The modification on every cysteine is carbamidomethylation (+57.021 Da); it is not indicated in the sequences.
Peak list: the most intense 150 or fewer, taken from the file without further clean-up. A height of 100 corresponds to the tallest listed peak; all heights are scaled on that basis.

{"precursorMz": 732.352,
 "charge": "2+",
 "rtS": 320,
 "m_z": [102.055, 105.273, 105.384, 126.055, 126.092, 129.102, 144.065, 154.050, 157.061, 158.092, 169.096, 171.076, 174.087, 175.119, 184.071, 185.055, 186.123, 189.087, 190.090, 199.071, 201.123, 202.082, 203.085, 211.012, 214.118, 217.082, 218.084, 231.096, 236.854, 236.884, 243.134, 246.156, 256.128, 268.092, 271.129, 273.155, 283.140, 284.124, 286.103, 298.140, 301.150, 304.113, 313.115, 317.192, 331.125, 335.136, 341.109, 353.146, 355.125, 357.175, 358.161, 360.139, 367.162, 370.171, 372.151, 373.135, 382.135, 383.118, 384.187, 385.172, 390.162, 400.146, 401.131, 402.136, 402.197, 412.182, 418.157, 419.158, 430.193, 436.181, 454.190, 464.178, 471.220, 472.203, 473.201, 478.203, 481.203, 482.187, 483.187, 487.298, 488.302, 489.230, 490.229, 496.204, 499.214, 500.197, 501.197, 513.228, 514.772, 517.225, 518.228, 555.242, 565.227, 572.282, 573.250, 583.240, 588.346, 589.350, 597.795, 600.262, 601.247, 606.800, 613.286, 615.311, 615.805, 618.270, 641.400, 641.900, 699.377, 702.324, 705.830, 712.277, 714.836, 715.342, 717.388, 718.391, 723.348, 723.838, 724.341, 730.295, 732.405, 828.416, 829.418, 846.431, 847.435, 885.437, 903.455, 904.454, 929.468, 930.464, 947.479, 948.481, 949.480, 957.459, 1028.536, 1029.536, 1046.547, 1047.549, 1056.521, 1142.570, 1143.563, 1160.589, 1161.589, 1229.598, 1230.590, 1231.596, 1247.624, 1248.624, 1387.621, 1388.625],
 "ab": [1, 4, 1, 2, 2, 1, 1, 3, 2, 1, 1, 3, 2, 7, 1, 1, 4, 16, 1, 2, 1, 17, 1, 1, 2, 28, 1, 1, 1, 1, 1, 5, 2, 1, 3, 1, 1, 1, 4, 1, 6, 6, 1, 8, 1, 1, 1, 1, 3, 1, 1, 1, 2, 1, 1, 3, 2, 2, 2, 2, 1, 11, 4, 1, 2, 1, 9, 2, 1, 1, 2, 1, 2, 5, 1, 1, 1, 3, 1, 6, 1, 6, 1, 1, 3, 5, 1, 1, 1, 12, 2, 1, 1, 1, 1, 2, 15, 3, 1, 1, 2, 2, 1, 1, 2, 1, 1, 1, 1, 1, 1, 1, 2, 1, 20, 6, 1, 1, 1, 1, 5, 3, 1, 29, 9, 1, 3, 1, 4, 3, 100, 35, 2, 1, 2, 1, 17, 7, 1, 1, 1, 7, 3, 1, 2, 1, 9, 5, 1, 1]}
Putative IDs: {"SESNVTEETK[Acetyl]AAR": "99%"}
Mods: acetylation on K10; Elemental formula: C58H98N18O26; Calculated monoisotopic mass: 1462.6900 Da; Matched intensity: 83%; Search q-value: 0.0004; Protein's organism: Streptomyces coelicolor; Order not shown by the fragments: S1-E2
Assigned peaks:
  947.479 y_8
  948.481 y_8 iso1
  846.431 y_7
  217.082 b_2
  717.388 y_6
  202.082 int. SN
  1046.547 y_9
  189.087 a_2
  588.346 y_5
  517.225 b_5
  400.146 b_4-H2O
  1247.624 y_11
  418.157 b_4
  847.435 y_7 iso1
  317.192 y_3
  1047.549 y_9 iso1
  175.119 y_1
  1160.589 y_10
  487.298 y_4
  304.113 b_3
  489.230 a_5
  301.150 int. SNV
  718.391 y_6 iso1
  1248.624 y_11 iso1
  246.156 y_2
  500.197 b_5-NH3
  929.468 y_8-H2O
  286.103 b_3-H2O
  401.131 b_4-NH3
  186.123 int. NV-CO
  499.214 b_5-H2O
  589.350 y_5 iso1
  1161.589 y_10 iso1
  930.464 y_8-H2O iso1
  828.416 y_7-H2O
  601.247 b_6-NH3
  214.118 int. NV
  126.092 Imm-K(ac)-NH3
  1230.590 y_11-NH3
  402.197 int. SNVT
  518.228 b_5 iso1
  199.071 b_2-H2O
  949.480 y_8 iso2
  174.087 int. SN-CO
  615.805 y_11-NH3++
  1028.536 y_9-H2O
  419.158 b_4 iso1
  514.772 y_9-H2O++
  699.377 y_6-H2O
  723.838 precursor-NH3++
  313.115 int. ESN-H2O
  618.270 b_6
  218.084 b_2 iso1
  1231.596 y_11-NH3 iso1
  231.096 int. TE
  390.162 a_4
  1143.563 y_10-NH3
  600.262 b_6-H2O
  501.197 b_5-NH3 iso1
  283.140 int. SNV-H2O
  184.071 int. SN-H2O
  201.123 int. VT
  331.125 int. ESN
  488.302 y_4 iso1
  102.055 Imm-E
  490.229 a_5 iso1
  829.418 y_7-H2O iso1
  615.311 y_11-H2O++
  723.348 precursor-H2O++
  1029.536 y_9-H2O iso1
  724.341 precursor-NH3++ iso1
  203.085 int. SN iso1
  730.295 b_7-NH3
  158.092 y_1-NH3
  190.090 a_2 iso1
  1142.570 y_10-H2O
  572.282 y_10-NH3++
  360.139 int. TEE
  430.193 int. ESNV
  402.136 b_4-NH3 iso1

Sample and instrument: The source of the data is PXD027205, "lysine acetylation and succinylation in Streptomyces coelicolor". Species: Streptomyces coelicolor. The study maps lysine acetylation and succinylation in Streptomyces coelicolor and tests how deleting the sirtuin-type deacylases CobB1 and CobB2 changes them. Wild type was profiled for the acetylome, and wild type, ∆SccobB1 and ∆SccobB2 were quantified in three biological replicates after antibody enrichment of acetylated or succinylated peptides. Conditions of this sample: strain: M145; material: mycelium cells; medium: TSB with 50 mM glucose; time: log phase, 2 days. The proteins underwent trypsin digestion. The spectra come from Q Exactive HF-X, and fragmentation was by HCD.